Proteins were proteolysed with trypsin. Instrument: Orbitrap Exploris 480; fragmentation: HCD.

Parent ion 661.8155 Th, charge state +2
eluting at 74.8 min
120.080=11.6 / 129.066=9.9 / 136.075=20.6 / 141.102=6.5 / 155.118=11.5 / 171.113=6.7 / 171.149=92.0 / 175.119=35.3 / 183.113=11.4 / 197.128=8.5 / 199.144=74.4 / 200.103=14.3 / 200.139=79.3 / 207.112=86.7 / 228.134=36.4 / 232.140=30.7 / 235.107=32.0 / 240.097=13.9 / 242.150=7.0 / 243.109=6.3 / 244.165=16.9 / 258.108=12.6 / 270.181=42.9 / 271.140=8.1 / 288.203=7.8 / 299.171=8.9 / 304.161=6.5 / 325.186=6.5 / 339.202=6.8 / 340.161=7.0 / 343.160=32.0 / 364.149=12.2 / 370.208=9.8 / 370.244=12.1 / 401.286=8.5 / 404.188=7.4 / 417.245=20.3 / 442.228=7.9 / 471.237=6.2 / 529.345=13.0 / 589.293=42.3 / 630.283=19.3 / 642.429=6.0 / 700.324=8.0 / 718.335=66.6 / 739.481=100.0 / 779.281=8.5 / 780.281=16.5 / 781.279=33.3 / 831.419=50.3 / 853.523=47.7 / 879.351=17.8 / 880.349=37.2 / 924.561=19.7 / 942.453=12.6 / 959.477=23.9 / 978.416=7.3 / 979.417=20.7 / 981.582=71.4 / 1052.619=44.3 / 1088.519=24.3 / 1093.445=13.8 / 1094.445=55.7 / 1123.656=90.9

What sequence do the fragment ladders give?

Taking the precursor at m/z 661.8155 with its charge of 2+, we get a neutral mass of 1321.616 Da.

From the C-terminus, the y series, with water plus one proton (19.018) as its origin:
y1 175.119: +156.101 = R
y2 304.161: +129.042 = E
y3 417.245: +113.084 = L/I
y5 589.293: +172.048 = a gap (could be D + G, in either order)
y6 718.335: +129.042 = E
y7 831.419: +113.084 = L/I
y8 959.477: +128.058 = Q
y9 1088.519: +129.042 = E
Last y ion to MH+: 234.10 = a gap (could be A + Y, or F + S, or H + P, in either order)

b series (read from the N-terminus; start 1.007, a proton):
b2 235.107: +234.100 = a gap (could be A + Y, or F + S, or H + P, in either order)
b3 364.149: +129.042 = E

So far the sequence reads {234.100}EQLE{172.048}LER, with masses in place of the unread parts. Mass does not tell L from I, so L stands for either.

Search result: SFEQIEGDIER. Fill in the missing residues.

234.100 = SF (calculated 234.100)
172.048 = GD (calculated 172.048)
Total: 1321.615 Da calculated, 1321.616 Da from the precursor.

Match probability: 99%
Peak annotations: 175.12 [y1], 304.16 [y2], 417.25 [y3], 589.29 [y5], 718.34 [y6], 831.42 [y7], 959.48 [y8], 1088.52 [y9], 235.11 [b2], 364.15 [b3], 700.32 [y6-H2O], 942.45 [y8-NH3], 471.24 [y8-H2O^2], 207.11 [a2], 120.08 [immonium F]